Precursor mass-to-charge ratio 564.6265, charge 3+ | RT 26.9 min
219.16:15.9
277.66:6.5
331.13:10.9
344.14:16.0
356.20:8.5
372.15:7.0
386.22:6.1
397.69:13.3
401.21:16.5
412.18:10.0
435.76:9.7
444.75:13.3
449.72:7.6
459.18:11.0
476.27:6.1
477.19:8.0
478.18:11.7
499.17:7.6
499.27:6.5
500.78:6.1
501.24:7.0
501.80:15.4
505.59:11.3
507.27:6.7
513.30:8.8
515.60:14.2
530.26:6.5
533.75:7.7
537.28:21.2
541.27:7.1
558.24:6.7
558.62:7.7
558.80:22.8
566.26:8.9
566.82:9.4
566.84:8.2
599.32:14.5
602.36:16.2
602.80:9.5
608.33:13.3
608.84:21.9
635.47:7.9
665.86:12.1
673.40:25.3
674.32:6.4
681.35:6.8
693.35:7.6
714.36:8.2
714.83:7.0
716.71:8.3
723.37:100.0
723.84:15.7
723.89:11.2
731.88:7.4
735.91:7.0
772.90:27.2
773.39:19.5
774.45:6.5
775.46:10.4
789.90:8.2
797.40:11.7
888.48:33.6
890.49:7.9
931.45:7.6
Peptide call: FVDDVEVNTATTKPR
Confidence in the match: near certain
Mods: none
Molecular formula: C73H118N20O26
Calculated mass: 1690.8526 Da
Share of listed intensity explained: 38%
Backbone bonds with an ion: 9 of 14
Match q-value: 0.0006
Source protein: Ig-like domain-containing protein (A0A3Q1M3L6)
Residues: 184-198
Species: Bos taurus
Neutral mass: 1690.858 Da
Cleavage: one end was not made by the enzyme
Stretches of unproven order: E6-V7, T11-R15
Interpreted peaks: int DVE 344.14, y8++ 444.75, b4 477.19, prec-H2O+++ 558.62, y10++ 558.80, y5 602.36, y11++ 608.33, y12++ 665.86, y6 673.40, y13-H2O++ 714.36, y13++ 723.37, y14++ 772.90, y7 774.45, y8 888.48

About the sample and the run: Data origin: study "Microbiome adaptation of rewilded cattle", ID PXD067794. In terms of species, the sample is from Bos taurus. The peptides come from proteins digested with trypsin. MS instrument: timsTOF Pro.